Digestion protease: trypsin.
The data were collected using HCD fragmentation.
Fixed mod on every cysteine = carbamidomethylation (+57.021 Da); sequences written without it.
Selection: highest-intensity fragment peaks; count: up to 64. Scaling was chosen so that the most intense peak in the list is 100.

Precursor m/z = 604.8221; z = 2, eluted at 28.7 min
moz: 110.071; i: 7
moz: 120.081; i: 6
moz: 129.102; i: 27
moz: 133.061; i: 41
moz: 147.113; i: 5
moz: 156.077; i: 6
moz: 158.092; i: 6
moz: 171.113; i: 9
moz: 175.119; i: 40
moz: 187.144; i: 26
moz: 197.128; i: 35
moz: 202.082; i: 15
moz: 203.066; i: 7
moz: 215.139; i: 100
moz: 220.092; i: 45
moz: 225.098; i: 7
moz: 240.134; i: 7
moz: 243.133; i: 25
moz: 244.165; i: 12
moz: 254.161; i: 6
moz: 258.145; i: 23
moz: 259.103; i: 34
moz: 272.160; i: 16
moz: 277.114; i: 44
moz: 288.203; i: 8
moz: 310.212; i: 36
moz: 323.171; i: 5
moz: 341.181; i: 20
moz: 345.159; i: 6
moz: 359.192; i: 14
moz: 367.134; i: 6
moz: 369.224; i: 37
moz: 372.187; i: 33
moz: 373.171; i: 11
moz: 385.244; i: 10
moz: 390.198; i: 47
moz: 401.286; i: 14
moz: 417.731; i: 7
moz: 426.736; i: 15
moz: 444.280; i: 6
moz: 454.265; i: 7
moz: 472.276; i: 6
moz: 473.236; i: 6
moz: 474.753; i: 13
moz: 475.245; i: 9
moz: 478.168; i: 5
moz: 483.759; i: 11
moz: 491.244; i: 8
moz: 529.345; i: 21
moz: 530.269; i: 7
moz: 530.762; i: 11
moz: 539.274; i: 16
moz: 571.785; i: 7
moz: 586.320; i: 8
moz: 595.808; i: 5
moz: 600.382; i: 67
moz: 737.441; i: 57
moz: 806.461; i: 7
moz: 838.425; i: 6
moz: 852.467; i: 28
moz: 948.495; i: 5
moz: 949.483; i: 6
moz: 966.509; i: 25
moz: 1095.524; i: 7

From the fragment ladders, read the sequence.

The precursor at m/z 604.8221 with charge 2+ has a neutral mass of 1207.630 Da.

y ladder, read from the C-terminal end, beginning with water plus a proton (19.018):
y1 175.119: +156.101 = R
y2 288.203: +113.084 = L/I
y3 401.286: +113.083 = L/I
y4 529.345: +128.059 = Q
y5 600.382: +71.037 = A
y6 737.441: +137.059 = H
y7 852.467: +115.026 = a mass that would fit D
y8 966.509: +114.042 = N
Final y -> MH+: 242.13 = a gap (could be E + L/I, or K + N, in either order)

Putting the steps together: <gap 242.13>N<gap 115.026>HAQLLR. This is not a full sequence. I and L are not distinguished.

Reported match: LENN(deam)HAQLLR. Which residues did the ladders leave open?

242.13: LE, 242.127 by calculation
115.026: N(deam), 115.027 by calculation
Whole peptide: calculated 1207.631 Da, measured 1207.630.

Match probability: 99%
Matched peaks: 110.071 imm. H, 158.092 y1-NH3+, 175.119 y1+, 215.139 a2+, 243.133 b2+, 288.203 y2+, 367.134 int NN(deam)H, 369.224 y6++, 401.286 y3+, 426.736 y7++, 475.245 y8-NH3++, 483.759 y8++, 529.345 y4+, 539.274 y9-H2O++, 600.382 y5+, 737.441 y6+, 852.467 y7+, 949.483 y8-NH3+, 966.509 y8+